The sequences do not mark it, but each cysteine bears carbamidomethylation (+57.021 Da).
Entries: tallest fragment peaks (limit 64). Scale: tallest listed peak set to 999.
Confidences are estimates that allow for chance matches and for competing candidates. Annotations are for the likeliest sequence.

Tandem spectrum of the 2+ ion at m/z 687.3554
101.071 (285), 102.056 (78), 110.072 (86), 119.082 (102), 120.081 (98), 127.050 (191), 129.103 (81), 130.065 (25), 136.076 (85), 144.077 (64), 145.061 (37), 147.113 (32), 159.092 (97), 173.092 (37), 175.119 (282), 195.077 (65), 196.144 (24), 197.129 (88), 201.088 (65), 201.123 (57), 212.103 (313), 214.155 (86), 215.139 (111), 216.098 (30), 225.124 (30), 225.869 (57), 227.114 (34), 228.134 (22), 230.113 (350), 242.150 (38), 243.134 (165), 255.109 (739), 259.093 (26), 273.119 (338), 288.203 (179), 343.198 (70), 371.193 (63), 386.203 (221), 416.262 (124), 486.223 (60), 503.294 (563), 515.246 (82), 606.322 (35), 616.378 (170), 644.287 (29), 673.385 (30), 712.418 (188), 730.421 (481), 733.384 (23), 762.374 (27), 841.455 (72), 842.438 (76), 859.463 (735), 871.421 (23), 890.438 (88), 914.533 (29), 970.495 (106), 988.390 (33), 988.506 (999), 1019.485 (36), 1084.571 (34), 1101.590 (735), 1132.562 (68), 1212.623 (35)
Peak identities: imm. Q = 101.07; imm. E = 102.06; b1 = 145.06; y1 = 175.12; int IS = 201.12; int QL-28 = 214.16; int LE-28 = 215.14; int SQ = 216.10; int LE-18 = 225.12; int NI = 228.13; int QL = 242.15; int LE = 243.13; b2-18 = 255.11; int EE = 259.09; b2 = 273.12; y2 = 288.20; int QLE = 371.19; b3 = 386.20; y3 = 416.26; int LEEN = 486.22; y4 = 503.29; b4 = 515.25; y10-18^2 = 606.32; y5 = 616.38; b5 = 644.29; y6 = 730.42; y7-18 = 841.46; y7-17 = 842.44; y7 = 859.46; b7 = 871.42; y8-18 = 970.50; y8 = 988.51; y9-17 = 1084.57; y9 = 1101.59; y10-17 = 1212.62
Likeliest peptide: [Carbamyl]-TQLEENISQLR [0.90]
Mods: carbamylation on the N-terminus | Mass error: +1.2 ppm | Share of listed intensity explained: 74% | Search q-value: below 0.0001 | Protein's organism: Mus musculus | Neutral mass: 1372.696 Da | Order not shown by the fragments: none

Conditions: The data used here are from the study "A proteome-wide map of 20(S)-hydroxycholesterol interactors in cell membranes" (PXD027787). The sample originates from Mus musculus. Experimental condition: strain: NIH3T3; material: cell lysate; extract: biotinylated 20(S)-hydroxycholesterol probe pulldown. Proteolysis: trypsin. Fragmentation = HCD.